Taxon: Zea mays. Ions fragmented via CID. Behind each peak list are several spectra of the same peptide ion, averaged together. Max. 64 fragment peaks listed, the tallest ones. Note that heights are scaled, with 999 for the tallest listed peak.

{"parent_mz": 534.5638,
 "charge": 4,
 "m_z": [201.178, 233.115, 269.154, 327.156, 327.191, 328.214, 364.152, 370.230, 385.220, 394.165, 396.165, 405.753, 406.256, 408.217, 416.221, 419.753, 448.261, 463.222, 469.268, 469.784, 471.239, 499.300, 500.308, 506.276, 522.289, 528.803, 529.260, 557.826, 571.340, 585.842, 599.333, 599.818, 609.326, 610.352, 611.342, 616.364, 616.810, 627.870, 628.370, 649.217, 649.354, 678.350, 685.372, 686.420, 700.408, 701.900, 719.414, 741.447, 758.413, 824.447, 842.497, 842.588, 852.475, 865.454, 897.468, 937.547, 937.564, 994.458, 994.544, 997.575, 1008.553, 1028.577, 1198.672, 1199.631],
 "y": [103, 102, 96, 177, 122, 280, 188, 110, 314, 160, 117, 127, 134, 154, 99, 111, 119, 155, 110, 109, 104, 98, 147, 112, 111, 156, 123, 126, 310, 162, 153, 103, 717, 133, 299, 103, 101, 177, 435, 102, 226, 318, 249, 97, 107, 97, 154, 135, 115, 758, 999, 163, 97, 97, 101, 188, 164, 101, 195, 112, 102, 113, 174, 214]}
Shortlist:
* KVTNKPVAVGFGISKPEHVK [90%]
Chemical formula: C98H163N27O26 | Monoisotopic mass: 2134.2263 Da | Explained intensity: 29% | Bond coverage: 7 of 19 | Protein's organism: Zea mays
Interpreted peaks:
y(7): 824.447
y(5): 609.326
b(5): 571.340
y(12)++: 649.354
y(9): 994.544
int(PEH): 364.152
b(12): 1198.672
b(9): 937.564
int(PEHV): 463.222
int(VAVG): 327.191
b(8)++: 419.753
y(15)+++: 522.289
y(8)++: 469.268
y(11)++: 599.818